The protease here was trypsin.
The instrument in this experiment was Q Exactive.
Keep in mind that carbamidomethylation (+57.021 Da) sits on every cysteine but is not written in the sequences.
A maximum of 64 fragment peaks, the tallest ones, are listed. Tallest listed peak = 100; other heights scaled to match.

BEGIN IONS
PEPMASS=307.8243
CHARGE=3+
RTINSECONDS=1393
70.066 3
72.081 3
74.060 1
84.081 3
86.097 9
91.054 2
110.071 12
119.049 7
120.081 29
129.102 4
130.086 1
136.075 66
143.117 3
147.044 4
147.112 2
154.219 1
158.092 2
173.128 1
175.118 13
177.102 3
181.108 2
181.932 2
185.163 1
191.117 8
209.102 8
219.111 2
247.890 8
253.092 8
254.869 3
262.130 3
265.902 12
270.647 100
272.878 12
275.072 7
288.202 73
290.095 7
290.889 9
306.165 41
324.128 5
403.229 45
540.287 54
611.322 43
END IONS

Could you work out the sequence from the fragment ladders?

From precursor m/z 307.8243 and charge 3+, the neutral mass comes to 920.451 Da.

y series, read from the C-terminus, beginning at water plus a proton (19.018):
y1 175.118: +156.100 = R
y2 288.202: +113.084 = L/I
y3 403.229: +115.027 = D
y4 540.287: +137.058 = H
y5 611.322: +71.035 = A
Step from the final y ion to the whole peptide (MH+): 310.14 = possibly F + Y (order not shown)

These singly charged ions give only part of the sequence: (310.14 Da)AHDLR. L is written for L/I.

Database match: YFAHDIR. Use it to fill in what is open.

- YF: calculated 310.132, observed 310.14
Calculated mass 920.450 Da; observed 920.451 Da.

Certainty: 99%
Identified fragments:
270.647  y4(2+)
288.202  y2
136.075  Y immonium
540.287  y4
403.229  y3
611.322  y5
306.165  y5(2+)
120.081  F immonium
175.118  y1
110.071  H immonium
86.097  L/I immonium
253.092  HD internal
209.102  AH internal
191.117  FA-CO internal
324.128  AHD internal
219.111  FA internal
181.108  AH-CO internal
158.092  y1-NH3